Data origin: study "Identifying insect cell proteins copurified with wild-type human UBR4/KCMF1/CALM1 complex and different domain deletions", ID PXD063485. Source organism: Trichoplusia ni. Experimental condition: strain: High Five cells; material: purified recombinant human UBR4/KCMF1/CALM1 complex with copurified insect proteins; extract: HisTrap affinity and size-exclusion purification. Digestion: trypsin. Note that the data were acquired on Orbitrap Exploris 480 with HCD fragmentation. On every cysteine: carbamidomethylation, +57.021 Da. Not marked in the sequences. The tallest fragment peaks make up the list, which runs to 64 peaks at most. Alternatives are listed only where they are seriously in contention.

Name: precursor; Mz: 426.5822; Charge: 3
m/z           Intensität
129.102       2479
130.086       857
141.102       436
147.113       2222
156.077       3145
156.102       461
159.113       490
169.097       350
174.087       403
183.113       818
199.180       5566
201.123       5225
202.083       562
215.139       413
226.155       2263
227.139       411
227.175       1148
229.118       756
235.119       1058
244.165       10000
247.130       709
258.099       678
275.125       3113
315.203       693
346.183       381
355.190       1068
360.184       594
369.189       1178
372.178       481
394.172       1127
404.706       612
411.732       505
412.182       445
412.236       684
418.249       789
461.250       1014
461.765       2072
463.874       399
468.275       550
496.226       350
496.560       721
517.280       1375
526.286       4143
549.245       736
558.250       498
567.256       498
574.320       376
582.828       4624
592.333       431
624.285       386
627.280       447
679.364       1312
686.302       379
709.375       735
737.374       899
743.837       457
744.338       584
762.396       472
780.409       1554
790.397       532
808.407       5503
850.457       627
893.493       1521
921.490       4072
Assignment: LLESHRNLAPK (0.99)
Modifications: none
Chemical formula: C56H96N18O16
Monoisotopic mass: 1276.7252 Da
Matched intensity: 44%
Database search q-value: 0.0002
Protein's organism: Trichoplusia ni
Measured neutral mass: 1276.725 Da
Interpreted peaks: 244.17 [y2], 199.18 [a2], 582.83 [y10++], 526.29 [y9++], 129.10 [y1-H2O], 226.16 [y2-H2O], 147.11 [y1], 461.77 [y8++], 517.28 [y9-H2O++], 227.18 [b2], 130.09 [y1-NH3], 418.25 [y7++], 315.20 [y3], 850.46 [b7], 227.14 [y2-NH3], 574.32 [y10-NH3++]